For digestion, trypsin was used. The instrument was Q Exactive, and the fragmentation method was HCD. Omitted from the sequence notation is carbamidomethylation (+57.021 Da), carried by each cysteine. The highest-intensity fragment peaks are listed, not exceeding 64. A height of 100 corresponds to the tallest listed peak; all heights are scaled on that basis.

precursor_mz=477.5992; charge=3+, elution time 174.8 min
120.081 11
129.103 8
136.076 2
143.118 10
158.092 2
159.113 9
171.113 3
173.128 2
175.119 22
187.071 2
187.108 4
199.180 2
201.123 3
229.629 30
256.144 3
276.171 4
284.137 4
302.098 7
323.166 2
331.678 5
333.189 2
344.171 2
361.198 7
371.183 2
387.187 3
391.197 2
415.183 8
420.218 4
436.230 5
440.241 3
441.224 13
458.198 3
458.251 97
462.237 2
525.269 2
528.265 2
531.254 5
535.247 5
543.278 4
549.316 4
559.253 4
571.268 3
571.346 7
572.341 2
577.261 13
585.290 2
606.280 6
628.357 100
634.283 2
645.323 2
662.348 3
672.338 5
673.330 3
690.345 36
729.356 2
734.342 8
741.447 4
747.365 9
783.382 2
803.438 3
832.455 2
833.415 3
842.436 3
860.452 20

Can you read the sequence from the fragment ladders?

A precursor at m/z 477.5992 with charge 3+ means a neutral mass of 1429.776 Da.

y series, read from the C-terminus, beginning at water plus a proton (19.018):
y1 175.119: +156.101 = R
y2 361.198: +186.079 = W
y3 458.251: +97.053 = P
y5 628.357: +170.106 = a gap that could be A + V, or G + L/I
y6 741.447: +113.090 = L/I
Whole peptide (MH+) minus the last y ion: 689.34 = a gap, left open

Series: b; read from: N-terminus; start: a proton (1.007):
b2 276.171: +275.164 = a gap that could be F + K
b3 391.197: +115.026 = D
b4 462.237: +71.040 = A
b5 577.261: +115.024 = D
b6 690.345: +113.084 = L/I
b7 803.438: +113.093 = L/I
b8 860.452: +57.014 = G

Between the cleavages of b 860.452 and y 458.251, by the precursor mass: 113.09 = L/I

Reading, N- to C-terminus: <gap 275.164>DADLLGLPWR (unresolved stretches are given as masses). L stands for leucine or isoleucine, which have the same mass.

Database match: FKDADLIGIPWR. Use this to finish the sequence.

275.164: FK, 275.163 by calculation
Whole peptide: calculated 1429.772 Da, measured 1429.776.

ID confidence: very high, 99%
Fragment ions:
ion	m/z
F immonium	120.08
IG-CO internal	143.12
y1-NH3	158.09
IG internal	171.11
y1	175.12
DA internal	187.07
y3²⁺	229.63
PW-CO internal	256.14
b2	276.17
PW internal	284.14
DAD internal	302.10
y2-NH3	344.17
y2	361.20
b3	391.20
DADL internal	415.18
y3-H2O	440.24
y3-NH3	441.22
y3	458.25
b4	462.24
b5-H2O	559.25
b5	577.26
y5	628.36
a6	662.35
b6-H2O	672.34
b6	690.35
y6	741.45
b7	803.44
a8	832.46
b8-H2O	842.44
b8	860.45